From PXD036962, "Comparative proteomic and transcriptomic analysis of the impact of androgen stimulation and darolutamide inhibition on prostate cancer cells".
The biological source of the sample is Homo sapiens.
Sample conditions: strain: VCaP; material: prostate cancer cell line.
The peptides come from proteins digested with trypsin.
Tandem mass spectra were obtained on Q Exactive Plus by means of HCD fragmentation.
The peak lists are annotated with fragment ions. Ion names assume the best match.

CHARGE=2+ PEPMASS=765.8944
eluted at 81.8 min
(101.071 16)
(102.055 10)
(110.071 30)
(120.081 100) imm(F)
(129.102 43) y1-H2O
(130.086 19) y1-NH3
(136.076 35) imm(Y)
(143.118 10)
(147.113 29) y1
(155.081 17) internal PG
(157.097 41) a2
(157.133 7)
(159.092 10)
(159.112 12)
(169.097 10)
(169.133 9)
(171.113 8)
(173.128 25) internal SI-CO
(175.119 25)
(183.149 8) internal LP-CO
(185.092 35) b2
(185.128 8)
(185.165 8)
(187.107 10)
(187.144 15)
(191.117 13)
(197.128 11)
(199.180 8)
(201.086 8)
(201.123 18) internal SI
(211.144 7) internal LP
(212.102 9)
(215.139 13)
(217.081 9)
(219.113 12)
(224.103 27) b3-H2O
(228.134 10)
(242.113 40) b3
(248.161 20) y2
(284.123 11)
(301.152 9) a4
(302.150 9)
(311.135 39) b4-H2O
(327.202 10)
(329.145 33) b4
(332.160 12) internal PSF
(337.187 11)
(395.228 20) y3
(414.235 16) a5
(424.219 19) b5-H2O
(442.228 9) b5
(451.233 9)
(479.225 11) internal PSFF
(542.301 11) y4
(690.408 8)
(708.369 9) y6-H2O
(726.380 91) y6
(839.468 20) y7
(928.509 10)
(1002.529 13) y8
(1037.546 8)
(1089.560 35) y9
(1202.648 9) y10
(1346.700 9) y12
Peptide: SPGSISYLPSFFTK
Certainty: very high
PTMs: none
Calculated monoisotopic mass: 1529.7766 Da
Explained intensity: 70%
Backbone bonds with an ion: 11 of 13
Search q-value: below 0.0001
Observed mass: 1529.774 Da
Order taken from the database: S1-P2, P9-S10